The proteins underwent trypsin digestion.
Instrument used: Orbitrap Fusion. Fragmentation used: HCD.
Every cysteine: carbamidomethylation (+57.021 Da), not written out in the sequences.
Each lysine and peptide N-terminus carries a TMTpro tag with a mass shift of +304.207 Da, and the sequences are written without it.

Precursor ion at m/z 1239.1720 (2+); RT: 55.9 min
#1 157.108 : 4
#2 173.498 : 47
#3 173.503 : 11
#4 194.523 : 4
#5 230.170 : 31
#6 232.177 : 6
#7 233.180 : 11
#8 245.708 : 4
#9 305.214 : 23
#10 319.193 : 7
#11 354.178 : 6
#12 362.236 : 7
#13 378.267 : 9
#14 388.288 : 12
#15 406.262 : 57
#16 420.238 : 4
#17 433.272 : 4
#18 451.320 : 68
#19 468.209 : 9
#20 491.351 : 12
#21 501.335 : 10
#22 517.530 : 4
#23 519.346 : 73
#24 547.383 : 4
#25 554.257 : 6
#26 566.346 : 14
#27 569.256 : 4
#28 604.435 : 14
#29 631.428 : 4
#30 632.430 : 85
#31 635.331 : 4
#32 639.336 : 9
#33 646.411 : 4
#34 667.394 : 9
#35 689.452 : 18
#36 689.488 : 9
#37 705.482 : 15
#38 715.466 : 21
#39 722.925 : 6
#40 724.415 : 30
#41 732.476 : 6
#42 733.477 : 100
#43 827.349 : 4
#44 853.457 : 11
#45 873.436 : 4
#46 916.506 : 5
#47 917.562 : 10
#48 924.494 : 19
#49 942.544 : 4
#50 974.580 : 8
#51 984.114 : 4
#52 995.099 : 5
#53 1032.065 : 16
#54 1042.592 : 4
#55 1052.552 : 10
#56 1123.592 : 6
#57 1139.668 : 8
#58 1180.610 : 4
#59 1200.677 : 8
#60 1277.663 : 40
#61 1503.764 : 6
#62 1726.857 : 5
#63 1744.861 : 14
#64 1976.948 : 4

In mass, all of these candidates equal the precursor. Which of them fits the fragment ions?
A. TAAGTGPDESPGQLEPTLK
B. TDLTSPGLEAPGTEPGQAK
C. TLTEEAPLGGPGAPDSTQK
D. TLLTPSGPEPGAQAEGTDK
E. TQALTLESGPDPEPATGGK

D, namely TLLTPSGPEPGAQAEGTDK. Ion matches (b and y): 2 for A, 2 for B, 3 for C, 20 for D and 2 for E.

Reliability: very strong
Marked peaks: 305.214 = intact tag, 354.178 = internal-PGAQ, 378.267 = a1, 406.262 = b1, 451.320 = y1, 468.209 = internal-PSGPE, 491.351 = a2, 501.335 = b2-H2O, 519.346 = b2, 554.257 = internal-PGAQAE, 566.346 = y2, 604.435 = a3, 632.430 = b3, 639.336 = y10++, 667.394 = y3, 705.482 = a4, 715.466 = b4-H2O, 724.415 = y4, 733.477 = b4, 853.457 = y5, 917.562 = b6, 924.494 = y6, 974.580 = b7, 1052.552 = y7, 1123.592 = y8, 1180.610 = y9, 1200.677 = b9, 1277.663 = y10, 1503.764 = y12, 1726.857 = y15-H2O, 1744.861 = y15